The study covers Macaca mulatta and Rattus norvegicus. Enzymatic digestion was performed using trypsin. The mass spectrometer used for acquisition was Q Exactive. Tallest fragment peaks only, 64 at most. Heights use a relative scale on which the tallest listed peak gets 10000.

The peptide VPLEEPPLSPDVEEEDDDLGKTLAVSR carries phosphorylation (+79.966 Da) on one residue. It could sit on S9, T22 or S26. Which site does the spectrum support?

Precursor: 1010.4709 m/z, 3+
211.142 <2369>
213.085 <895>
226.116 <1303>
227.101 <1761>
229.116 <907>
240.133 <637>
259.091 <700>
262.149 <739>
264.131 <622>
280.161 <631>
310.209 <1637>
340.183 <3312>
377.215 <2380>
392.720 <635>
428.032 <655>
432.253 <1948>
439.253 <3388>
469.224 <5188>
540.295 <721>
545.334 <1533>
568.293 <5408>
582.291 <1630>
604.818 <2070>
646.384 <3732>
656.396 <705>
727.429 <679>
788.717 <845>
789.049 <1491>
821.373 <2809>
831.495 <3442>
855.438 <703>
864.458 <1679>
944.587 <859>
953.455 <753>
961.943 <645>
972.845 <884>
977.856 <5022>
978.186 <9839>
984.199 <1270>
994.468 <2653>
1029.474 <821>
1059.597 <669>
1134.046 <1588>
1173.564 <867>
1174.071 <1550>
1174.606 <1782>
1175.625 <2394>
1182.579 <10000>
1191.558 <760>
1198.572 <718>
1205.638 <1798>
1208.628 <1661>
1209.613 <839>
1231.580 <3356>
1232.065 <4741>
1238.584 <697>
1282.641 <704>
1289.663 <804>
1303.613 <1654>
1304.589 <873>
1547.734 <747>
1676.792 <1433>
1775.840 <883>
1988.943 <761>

The assignment to S9 agrees with y6 at 646.384, y8 at 831.495 and y18^2 at 994.468, while the assignment to T22 does not. y6 at 646.384, y8 at 831.495 and y18^2 at 994.468 can be matched with the modification on S9, but not with it on S26. Position of the modification: S9. Written out: VPLEEPPLS[Phospho]PDVEEEDDDLGKTLAVSR.

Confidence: fairly high
Peak labels:
262.149	y2
432.253	y4
545.334	y5
646.384	y6
831.495	y8
944.587	y9
1059.597	y10
1289.663	y12
1547.734	y14
1676.792	y15
1775.840	y16
994.468	y18^2
1231.580	y22^2
310.209	b3
439.253	b4
568.293	b5
1134.046	y21-98^2
1182.579	y22-98^2
540.295	a5
340.183	int(PLE)
469.224	int(PLEE)